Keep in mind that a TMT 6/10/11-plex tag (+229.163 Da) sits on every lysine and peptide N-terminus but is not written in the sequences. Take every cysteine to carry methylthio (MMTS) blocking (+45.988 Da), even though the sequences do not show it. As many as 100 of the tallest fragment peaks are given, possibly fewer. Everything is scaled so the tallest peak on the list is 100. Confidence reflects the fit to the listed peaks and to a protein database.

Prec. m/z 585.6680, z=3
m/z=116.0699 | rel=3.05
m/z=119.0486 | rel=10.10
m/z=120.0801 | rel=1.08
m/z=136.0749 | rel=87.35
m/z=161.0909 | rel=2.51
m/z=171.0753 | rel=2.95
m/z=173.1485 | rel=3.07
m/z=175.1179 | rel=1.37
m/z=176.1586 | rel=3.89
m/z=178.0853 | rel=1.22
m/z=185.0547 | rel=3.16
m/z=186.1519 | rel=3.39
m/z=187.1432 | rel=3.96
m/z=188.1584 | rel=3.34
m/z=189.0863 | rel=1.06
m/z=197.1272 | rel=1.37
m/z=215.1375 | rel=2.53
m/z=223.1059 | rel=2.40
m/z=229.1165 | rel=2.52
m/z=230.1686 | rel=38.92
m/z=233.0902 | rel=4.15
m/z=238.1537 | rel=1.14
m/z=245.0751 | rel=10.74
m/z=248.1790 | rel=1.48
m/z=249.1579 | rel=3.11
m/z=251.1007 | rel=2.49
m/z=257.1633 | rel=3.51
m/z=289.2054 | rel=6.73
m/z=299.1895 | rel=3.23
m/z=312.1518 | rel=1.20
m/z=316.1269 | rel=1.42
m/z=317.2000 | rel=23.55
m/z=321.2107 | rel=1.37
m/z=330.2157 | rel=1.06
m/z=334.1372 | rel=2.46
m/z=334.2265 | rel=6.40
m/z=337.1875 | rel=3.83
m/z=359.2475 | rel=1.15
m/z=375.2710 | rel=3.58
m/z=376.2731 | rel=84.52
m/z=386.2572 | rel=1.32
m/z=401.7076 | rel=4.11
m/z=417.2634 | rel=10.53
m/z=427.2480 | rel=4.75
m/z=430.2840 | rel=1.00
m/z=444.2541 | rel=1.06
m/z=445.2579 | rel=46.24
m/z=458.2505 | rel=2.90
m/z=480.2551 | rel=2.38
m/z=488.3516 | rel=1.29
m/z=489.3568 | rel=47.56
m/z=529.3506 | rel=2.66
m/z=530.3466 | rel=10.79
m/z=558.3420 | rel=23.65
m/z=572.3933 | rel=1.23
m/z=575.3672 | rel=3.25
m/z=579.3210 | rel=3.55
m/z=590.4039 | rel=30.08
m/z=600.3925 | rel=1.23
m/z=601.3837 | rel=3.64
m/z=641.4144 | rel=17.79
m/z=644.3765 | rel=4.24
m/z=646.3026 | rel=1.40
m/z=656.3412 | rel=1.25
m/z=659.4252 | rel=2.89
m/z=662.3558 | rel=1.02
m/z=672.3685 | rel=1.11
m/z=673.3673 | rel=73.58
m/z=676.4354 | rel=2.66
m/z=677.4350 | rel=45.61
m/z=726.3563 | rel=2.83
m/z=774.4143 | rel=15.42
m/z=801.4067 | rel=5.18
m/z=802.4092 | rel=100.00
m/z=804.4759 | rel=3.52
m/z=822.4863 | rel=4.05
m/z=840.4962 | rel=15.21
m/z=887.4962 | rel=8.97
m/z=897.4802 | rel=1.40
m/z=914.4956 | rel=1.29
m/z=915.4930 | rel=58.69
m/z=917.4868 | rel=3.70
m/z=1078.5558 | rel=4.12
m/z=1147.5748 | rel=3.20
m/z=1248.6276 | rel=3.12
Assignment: SQIDELYSTIK 0.99
Mods: only the fixed ones
Molecular formula: C73[13C]8H133N15[15N]2O25
Theoretical neutral mass: 1753.9868 Da
Precursor mass error: -2.6 ppm
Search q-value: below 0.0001
Organism: Rattus norvegicus
Precursor neutral mass: 1753.982 Da
Annotated peaks: immonium Y 136.07 | int(ST-CO) 161.09 | int(ST-H2O) 171.08 | int(TI-CO) 187.14 | int(ST) 189.09 | int(TI-H2O) 197.13 | int(TI) 215.14 | int(YS-CO) 223.11 | int(ID) 229.12 | cleaved tag 230.17 | int(YS-H2O) 233.09 | int(DE) 245.08 | int(YS) 251.10 | a1 289.21 | b1 317.20 | y4-H2O^2 330.22 | y1-NH3 359.25 | y1 376.27 | a2 417.26 | b2-H2O 427.25 | b2 445.26 | y2 489.36 | a3 530.35 | b3 558.34 | y3-H2O 572.39 | y3 590.40 | b4-NH3 656.34 | y4-H2O 659.43 | b4 673.37 | y4 677.44 | a5 774.41 | b5 802.41 | y5-H2O 822.49 | y5 840.50 | a6 887.50 | b6-H2O 897.48 | b6 915.49 | b7 1078.56 | b8-H2O 1147.57 | b9-H2O 1248.63

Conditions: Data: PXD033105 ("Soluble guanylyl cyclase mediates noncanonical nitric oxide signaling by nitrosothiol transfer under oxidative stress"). Organisms in this study: Mus musculus and Rattus norvegicus. Enzyme: trypsin. Data acquired on Q Exactive HF.